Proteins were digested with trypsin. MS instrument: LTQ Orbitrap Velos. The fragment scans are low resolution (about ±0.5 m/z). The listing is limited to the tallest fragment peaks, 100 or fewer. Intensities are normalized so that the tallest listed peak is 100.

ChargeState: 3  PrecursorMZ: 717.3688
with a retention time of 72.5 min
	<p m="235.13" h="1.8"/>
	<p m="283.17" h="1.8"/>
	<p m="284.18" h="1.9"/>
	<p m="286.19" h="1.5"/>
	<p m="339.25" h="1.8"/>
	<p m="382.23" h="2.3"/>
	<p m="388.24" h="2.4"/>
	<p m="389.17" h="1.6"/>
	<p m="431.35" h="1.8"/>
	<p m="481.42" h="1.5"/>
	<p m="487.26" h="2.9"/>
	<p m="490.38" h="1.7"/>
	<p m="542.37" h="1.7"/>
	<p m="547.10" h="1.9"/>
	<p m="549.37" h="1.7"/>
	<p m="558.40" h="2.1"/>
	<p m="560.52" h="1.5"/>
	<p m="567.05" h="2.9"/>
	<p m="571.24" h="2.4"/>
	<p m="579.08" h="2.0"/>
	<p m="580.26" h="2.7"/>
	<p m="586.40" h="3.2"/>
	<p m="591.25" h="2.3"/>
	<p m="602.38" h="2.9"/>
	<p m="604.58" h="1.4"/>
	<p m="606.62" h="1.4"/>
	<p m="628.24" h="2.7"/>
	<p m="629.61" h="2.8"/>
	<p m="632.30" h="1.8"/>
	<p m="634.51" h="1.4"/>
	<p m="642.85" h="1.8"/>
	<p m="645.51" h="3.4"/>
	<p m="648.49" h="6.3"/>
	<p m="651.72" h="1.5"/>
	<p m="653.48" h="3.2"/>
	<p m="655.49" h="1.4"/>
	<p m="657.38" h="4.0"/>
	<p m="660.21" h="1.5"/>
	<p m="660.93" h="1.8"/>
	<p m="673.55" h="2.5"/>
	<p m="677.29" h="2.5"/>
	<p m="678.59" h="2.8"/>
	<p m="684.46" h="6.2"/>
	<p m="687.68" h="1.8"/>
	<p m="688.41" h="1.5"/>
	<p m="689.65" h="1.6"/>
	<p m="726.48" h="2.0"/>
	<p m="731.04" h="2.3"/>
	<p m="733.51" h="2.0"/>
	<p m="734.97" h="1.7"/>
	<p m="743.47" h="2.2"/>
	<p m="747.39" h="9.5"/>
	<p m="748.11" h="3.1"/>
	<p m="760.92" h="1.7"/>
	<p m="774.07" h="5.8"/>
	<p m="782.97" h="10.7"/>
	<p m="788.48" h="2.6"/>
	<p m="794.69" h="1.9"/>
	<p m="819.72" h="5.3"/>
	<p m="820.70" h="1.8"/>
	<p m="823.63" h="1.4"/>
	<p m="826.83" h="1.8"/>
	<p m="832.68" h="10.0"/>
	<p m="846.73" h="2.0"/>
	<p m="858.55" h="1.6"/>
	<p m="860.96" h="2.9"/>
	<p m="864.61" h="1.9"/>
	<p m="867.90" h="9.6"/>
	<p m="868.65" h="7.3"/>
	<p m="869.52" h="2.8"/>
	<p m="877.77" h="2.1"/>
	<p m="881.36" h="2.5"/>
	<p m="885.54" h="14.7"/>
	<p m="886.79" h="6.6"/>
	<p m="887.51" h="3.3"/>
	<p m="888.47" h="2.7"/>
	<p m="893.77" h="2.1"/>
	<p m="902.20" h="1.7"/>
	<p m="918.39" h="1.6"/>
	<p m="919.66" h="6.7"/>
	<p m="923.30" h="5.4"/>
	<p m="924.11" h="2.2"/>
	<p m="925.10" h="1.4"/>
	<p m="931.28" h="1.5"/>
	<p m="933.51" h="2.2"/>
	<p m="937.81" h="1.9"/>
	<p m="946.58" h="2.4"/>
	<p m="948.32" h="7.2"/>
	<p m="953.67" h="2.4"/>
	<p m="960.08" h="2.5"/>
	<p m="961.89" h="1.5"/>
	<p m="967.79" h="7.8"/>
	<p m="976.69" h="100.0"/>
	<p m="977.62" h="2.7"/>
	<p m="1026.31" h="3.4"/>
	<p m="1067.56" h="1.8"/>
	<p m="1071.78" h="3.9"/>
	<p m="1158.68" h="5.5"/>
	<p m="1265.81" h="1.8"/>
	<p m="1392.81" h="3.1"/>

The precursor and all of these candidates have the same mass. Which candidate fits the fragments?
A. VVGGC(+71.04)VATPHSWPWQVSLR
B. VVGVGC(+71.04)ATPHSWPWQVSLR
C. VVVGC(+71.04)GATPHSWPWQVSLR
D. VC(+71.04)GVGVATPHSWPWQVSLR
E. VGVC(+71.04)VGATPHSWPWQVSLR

Answer A: VVGGC(+71.04)VATPHSWPWQVSLR. The b and y ion matches total 20 for A, 18 for B, 16 for C, 18 for D and 17 for E.

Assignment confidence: 0.90
Interpreted peaks: y5 602.38; y6 788.48; y7 885.54; y8 1071.78; y9 1158.68; y10^2+ 648.49; y11 1392.81; y12^2+ 747.39; y13^2+ 782.97; y14^2+ 832.68; y15^2+ 919.66; y17^2+ 976.69; y18^2+ 1026.31; b5 487.26; b6 586.40; b7 657.38; a6 558.40